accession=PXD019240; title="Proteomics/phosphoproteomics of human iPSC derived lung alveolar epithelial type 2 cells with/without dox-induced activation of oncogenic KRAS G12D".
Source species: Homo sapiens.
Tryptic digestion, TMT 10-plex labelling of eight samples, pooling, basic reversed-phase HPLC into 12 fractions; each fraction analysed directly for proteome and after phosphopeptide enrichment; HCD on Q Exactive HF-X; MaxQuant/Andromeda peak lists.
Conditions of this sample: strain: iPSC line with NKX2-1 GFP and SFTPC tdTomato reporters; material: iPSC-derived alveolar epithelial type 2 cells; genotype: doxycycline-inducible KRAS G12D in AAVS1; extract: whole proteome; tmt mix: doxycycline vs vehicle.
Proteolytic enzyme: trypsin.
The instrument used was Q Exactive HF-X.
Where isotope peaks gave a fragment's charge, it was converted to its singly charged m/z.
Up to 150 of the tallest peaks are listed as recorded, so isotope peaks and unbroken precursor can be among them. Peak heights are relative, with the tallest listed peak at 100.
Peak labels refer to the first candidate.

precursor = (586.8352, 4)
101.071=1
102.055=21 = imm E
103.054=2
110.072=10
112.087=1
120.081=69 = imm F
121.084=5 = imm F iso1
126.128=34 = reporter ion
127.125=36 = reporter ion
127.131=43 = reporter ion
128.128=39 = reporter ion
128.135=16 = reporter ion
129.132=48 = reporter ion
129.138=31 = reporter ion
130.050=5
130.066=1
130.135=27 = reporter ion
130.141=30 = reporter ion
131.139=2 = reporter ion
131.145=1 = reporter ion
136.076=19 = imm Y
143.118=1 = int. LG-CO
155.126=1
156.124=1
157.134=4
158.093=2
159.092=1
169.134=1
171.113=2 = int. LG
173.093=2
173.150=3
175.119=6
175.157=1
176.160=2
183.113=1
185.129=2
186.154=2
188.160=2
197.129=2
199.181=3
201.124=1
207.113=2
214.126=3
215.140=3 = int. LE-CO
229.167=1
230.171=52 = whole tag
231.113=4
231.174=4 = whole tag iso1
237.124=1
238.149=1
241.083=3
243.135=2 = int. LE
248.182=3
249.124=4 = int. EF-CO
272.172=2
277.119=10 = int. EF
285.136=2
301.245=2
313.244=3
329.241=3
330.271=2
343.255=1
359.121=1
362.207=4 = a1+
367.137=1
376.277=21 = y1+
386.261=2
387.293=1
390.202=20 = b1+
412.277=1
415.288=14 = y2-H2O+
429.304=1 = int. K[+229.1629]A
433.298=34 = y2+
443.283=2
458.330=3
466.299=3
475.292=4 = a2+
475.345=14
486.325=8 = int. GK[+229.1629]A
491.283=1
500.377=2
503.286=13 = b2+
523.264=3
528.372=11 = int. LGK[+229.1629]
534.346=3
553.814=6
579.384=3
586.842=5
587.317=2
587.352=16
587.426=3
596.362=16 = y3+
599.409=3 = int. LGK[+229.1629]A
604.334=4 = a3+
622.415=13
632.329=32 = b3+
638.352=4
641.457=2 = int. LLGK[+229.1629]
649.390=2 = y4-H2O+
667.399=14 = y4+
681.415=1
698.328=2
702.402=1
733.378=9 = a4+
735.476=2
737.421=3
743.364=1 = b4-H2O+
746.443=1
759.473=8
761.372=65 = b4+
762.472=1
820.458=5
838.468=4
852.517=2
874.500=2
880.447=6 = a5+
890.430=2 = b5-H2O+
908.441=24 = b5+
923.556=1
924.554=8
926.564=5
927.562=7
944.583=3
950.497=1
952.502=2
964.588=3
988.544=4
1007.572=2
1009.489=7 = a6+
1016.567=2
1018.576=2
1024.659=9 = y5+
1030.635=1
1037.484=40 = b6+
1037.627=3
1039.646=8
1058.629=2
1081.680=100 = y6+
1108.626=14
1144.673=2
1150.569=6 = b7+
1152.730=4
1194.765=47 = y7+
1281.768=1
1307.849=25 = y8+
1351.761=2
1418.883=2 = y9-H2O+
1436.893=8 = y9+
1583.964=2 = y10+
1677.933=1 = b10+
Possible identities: {"[+229.1629]-C[+57.0215]LEEFELLGK[+229.1629]AYGK[+229.1629]": "99%"}
Mods: a TMT 6/10/11-plex tag on the N-terminus, carbamidomethylation on C1, a TMT 6/10/11-plex tag on K10 and a TMT 6/10/11-plex tag on K14
Molecular formula: C99[13C]12H177N20[15N]3O29S
Calculated mass: 2343.3117 Da
Precursor mass error: +0.0 ppm
Share of listed intensity explained: 78%
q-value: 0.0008